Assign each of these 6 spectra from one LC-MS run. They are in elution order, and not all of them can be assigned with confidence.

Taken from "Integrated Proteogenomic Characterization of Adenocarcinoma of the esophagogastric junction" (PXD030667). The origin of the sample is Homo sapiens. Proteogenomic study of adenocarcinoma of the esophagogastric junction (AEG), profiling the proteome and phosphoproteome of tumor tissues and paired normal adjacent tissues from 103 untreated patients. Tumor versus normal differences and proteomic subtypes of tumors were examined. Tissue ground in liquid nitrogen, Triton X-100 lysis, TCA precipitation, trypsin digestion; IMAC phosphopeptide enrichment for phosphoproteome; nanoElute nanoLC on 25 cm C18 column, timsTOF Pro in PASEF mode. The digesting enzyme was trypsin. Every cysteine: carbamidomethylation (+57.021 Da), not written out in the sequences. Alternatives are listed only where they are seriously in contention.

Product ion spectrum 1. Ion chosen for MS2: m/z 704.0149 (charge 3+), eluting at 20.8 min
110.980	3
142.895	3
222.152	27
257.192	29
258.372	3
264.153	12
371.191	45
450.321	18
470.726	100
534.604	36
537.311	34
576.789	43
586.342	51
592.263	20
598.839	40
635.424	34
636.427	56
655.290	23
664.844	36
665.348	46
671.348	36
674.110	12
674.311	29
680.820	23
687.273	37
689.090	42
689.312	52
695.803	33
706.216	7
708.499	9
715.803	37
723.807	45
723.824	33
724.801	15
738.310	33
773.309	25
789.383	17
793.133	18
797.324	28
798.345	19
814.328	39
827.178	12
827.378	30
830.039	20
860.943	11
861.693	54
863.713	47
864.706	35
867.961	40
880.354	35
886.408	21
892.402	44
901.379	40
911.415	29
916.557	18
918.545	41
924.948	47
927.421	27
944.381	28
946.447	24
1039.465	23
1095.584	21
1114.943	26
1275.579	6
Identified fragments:
* 470.726 = y_9++
* 689.312 = y_6
* 924.948 = b_18++
* 576.789 = b_11-H2O++
* 671.348 = precursor-H3PO4+++
* 635.424 = b_6
* 738.310 = y_14++
* 927.421 = y_18++
* 592.263 = y_5
* 916.557 = b_9
ID: KKPAPLPPSSS(ph)PGPPSQDSR
Match confidence: tentative
Alternative assignments: KKPAPLPPSS(ph)SPGPPSQDSR (doubtful); KKPAPLPPS(ph)SSPGPPSQDSR (doubtful)
Species: Homo sapiens

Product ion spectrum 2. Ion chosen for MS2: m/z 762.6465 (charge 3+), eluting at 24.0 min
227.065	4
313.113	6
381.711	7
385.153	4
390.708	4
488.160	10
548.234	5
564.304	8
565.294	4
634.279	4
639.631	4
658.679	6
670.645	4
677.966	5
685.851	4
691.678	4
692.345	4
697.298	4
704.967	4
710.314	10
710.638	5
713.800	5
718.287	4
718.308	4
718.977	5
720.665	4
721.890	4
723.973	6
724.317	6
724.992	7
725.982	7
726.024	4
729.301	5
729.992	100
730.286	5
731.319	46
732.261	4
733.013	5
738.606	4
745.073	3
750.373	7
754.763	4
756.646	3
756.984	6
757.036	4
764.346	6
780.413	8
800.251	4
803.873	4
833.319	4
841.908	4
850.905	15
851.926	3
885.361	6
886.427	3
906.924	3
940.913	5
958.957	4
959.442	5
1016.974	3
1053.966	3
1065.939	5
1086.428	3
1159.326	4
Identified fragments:
* 729.992 = precursor-H3PO4+++
* 850.905 = y_15++
* 488.160 = b_5-H3PO4
* 564.304 = y_10++
* 780.413 = y_7
* 750.373 = y_13++
* 381.711 = y_7-H2O++
* 756.984 = precursor-NH3+++
* 639.631 = y_17+++
* 685.851 = y_12++
* 841.908 = y_15-H2O++
* 958.957 = y_17++
* 390.708 = y_7++
* 1159.326 = b_10
* 756.646 = precursor-H2O+++
* 906.924 = y_16-NH3++
ID: S(ph)SDSESNENEPHLPHGVSQR
Match confidence: tentative
Alternative assignments: SS(ph)DSESNENEPHLPHGVSQR (doubtful); SSDS(ph)ESNENEPHLPHGVSQR (doubtful)
Species: Homo sapiens

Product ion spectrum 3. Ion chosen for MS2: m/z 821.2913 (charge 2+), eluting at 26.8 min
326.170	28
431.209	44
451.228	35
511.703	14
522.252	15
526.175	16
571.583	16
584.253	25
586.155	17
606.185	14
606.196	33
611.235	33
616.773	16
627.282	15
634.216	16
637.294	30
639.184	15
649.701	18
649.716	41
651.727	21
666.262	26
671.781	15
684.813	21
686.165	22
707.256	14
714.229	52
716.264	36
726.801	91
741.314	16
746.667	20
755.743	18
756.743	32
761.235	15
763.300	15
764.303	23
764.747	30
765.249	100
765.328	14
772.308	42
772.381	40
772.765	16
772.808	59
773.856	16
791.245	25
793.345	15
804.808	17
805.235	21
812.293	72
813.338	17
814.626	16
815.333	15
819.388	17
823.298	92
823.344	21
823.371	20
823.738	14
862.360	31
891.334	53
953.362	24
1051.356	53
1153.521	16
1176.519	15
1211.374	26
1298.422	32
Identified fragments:
* 812.293 = precursor-H2O++
* 772.808 = precursor-H3PO4++ isotope
* 891.334 = y_7
* 1051.356 = y_8
* 714.229 = y_11++
* 431.209 = b_4
* 772.308 = precursor-H3PO4++
* 649.716 = y_10++
* 451.228 = y_3
* 606.196 = y_9++
* 1298.422 = y_10
* 637.294 = y_5
* 764.747 = y_12++
* 326.170 = b_3-H2O
* 1211.374 = y_9
* 953.362 = y_8-H3PO4
* 755.743 = y_12-H2O++
* 526.175 = y_8++
* 793.345 = y_7-H3PO4
ID: LTESCCSS(ph)DAFER
Match confidence: leaning
Alternative assignments: LTESCCS(ph)SDAFER (doubtful)
Species: Homo sapiens

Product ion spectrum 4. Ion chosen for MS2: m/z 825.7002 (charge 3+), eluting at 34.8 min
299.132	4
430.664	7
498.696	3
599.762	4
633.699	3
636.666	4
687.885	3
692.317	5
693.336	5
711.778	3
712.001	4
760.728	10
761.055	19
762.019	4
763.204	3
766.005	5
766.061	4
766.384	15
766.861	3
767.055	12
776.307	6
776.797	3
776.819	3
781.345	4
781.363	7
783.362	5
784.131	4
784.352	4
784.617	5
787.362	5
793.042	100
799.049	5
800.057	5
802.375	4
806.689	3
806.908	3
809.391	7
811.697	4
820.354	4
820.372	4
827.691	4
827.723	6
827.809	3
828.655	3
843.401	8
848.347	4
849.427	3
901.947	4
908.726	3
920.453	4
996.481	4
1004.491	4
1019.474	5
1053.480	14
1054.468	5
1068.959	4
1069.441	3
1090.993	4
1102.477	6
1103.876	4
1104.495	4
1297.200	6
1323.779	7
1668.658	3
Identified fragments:
* 793.042 = precursor-H3PO4+++
* 1053.480 = b_19-H3PO4++
* 843.401 = b_16-H3PO4++
* 1102.477 = b_19++
* 692.317 = y_5
* 599.762 = y_10-H3PO4++
* 1068.959 = y_17++
* 498.696 = y_7++
ID: GPALTPIRDEEWGGHS(ph)PRS(ph)PR
Match confidence: leaning
Alternative assignments: GPALT(ph)PIRDEEWGGHSPRS(ph)PR (doubtful)
Species: Homo sapiens

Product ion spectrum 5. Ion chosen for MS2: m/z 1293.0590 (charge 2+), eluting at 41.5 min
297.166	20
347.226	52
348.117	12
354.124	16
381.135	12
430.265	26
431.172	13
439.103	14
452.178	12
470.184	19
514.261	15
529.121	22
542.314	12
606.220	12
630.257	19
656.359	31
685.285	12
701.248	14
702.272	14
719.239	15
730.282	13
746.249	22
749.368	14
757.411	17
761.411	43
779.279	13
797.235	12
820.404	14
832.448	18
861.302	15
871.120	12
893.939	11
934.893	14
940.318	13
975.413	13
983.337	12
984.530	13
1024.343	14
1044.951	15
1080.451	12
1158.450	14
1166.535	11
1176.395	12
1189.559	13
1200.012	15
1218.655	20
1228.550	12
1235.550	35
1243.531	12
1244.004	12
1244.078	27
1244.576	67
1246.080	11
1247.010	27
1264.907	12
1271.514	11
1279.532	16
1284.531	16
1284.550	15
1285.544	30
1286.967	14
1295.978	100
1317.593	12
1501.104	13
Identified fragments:
* 1244.576 = precursor-H3PO4++ isotope
* 656.359 = y_6
* 1244.078 = precursor-H3PO4++
* 430.265 = y_4
* 1218.655 = y_11
* 757.411 = y_7
* 1284.550 = precursor-NH3++
* 861.302 = b_7
* 984.530 = y_9
* 893.939 = y_16-H3PO4++
ID: QDDDLNCEPLS(ph)PHNITPEPVSK
Match confidence: fairly confident
Formula: C105H166N29O43PS
Monoisotopic mass: 2584.1153 Da
Mass error: -4.6 ppm
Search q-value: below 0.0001
Species: Homo sapiens

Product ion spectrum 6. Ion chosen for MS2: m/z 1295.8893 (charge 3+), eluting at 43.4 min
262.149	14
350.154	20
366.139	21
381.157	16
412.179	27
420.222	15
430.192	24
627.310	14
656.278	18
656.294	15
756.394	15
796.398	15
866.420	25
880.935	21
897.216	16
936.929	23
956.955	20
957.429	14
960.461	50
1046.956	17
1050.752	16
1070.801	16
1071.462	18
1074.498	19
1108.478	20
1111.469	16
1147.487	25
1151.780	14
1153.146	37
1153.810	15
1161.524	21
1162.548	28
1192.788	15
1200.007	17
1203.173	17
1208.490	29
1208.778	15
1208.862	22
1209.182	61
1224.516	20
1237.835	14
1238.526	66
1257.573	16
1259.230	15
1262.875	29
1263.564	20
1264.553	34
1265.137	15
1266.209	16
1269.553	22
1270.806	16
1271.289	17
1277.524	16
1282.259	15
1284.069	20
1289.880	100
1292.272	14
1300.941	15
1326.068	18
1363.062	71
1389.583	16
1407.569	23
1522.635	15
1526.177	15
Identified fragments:
* 1289.880 = precursor-H2O+++
* 1363.062 = y_25++
* 1208.490 = y_22++
* 412.179 = b_5-H2O
* 430.192 = b_5
* 1161.524 = b_12
* 1108.478 = y_10
* 1074.498 = b_11
* 1389.583 = b_27++
* 656.294 = b_7
* 420.222 = y_4
* 262.149 = y_2
ID: SSSPAPEFLASSPPDNKS(ph)PDEATAADQESEDDLSASR
Match confidence: tentative
Alternative assignments: SSSPAPEFLASSPPDNKSPDEAT(ph)AADQESEDDLSASR (doubtful); SSSPAPEFLASSPPDNKSPDEATAADQES(ph)EDDLSASR (doubtful)